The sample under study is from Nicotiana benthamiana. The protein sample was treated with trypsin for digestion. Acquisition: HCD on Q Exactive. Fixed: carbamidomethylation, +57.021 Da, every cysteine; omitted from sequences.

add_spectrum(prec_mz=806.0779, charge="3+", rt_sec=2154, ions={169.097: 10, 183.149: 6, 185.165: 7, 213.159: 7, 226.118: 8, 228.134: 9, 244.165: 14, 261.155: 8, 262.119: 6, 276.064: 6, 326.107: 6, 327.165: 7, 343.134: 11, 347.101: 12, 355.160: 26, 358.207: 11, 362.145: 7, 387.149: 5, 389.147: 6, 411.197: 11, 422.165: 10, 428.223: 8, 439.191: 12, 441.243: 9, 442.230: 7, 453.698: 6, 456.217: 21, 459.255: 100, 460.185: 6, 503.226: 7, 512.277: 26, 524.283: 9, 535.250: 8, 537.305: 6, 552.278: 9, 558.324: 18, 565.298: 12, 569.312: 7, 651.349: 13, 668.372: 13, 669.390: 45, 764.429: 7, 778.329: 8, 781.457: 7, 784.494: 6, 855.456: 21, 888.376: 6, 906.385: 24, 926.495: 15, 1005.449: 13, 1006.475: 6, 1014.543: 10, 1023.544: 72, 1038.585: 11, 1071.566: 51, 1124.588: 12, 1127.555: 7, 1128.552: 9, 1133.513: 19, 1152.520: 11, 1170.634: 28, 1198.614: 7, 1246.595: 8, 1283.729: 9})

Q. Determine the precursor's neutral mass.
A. Neutral mass: 2415.212 Da; formula: (m/z − 1.00728) × 3.

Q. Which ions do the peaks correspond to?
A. 244.17 y2 +PK, 358.21 y3 +N, 459.26 y4 +T, 558.32 y5 +V, 784.49 y7 +LL, 1014.54 y9 +DD, 1071.57 y10 +G, 1170.63 y11 +V, 1283.73 y12 +I, 778.33 b7, 906.39 b8 +Q, 1005.45 b9 +V, 1133.51 b10 +Q, 1246.60 b11 +I, 441.24 y4-18, 442.23 y4-17, 888.38 b8-18, 387.15 VGDD internal

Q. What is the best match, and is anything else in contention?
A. LTTEM(ox)GEQVQIVGDDLLVTNPK
Chance of being right: 0.99

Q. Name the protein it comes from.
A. phosphopyruvate hydratase (LOC104215959, A0A1U7VQN7, Nicotiana sylvestris), residues 314 to 335 (shared; other genes: 1).